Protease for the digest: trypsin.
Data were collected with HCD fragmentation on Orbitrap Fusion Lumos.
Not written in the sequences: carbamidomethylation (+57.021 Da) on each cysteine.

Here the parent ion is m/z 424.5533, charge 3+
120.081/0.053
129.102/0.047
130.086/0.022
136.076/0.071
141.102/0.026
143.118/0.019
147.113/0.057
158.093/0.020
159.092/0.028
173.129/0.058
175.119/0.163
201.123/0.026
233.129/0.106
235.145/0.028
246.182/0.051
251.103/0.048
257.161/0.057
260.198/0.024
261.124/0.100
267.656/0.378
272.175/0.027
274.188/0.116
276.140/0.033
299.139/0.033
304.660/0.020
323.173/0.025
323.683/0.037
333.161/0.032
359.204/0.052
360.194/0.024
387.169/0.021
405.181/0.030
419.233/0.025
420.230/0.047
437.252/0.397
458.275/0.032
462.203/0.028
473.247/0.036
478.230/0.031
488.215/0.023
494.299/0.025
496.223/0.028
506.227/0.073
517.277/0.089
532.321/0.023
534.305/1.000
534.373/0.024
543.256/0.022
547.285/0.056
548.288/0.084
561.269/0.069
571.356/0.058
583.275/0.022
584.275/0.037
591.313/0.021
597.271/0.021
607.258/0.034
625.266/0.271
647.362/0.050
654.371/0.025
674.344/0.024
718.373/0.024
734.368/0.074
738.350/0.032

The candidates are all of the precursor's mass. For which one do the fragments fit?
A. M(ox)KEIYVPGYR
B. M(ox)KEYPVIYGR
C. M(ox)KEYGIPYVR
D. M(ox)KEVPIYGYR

Option C. Count of matched b and y ions: 4 for A, 3 for B, 9 for C and 3 for D.

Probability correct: 99%
Fragment ions: {"175.12": "y1", "274.19": "y2", "437.25": "y3", "534.31": "y4", "267.66": "y4++", "276.14": "b2", "405.18": "b3", "625.27": "b5", "738.35": "b6", "158.09": "y1-NH3", "257.16": "y2-NH3", "420.23": "y3-NH3", "517.28": "y4-NH3", "387.17": "b3-H2O", "561.27": "b5-CH4SO", "607.26": "b5-H2O", "597.27": "a5", "233.13": "int(PY-CO)", "261.12": "int(PY)", "360.19": "int(PYV)", "478.23": "int(KEYG)", "136.08": "immonium Y"}